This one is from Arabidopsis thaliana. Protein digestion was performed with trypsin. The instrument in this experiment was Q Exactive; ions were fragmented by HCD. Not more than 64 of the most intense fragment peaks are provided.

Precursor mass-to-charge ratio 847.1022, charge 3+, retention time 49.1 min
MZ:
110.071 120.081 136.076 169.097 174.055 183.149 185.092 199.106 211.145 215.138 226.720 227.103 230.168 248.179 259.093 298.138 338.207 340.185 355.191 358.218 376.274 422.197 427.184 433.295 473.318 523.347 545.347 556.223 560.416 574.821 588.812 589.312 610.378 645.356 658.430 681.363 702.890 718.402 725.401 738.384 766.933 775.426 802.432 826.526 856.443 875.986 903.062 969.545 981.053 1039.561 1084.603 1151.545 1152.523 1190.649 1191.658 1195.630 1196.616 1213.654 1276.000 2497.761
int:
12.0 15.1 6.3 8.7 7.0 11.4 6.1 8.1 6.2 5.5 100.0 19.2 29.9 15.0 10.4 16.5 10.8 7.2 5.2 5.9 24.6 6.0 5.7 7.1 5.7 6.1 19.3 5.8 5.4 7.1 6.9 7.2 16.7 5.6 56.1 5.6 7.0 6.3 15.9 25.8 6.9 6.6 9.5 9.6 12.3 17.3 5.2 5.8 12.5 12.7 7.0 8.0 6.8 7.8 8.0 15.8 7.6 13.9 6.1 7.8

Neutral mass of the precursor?
Multiplying (m/z − 1.00728) by 3 gives a neutral mass of 2538.285 Da.

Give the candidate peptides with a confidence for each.
[TMT6plex]-TTILPAEEEMPEIMDSFK[TMT6plex]
Confidence: 99%
Other contenders: n/a

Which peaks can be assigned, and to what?
376.274 y1, 523.347 y2, 610.378 y3, 725.401 y4, 856.443 y5, 969.545 y6, 1195.630 y8, 545.347 b3, 658.430 b4, 826.526 b6, 1084.603 b8, 1213.654 b9, 589.312 y8-H2O^2, 298.138 internal PAE, 340.185 internal PEI, 427.184 internal PAEE, 556.223 internal PAEEE, 120.081 imm(F), 230.168 tag ion, 1196.616 y8 isotope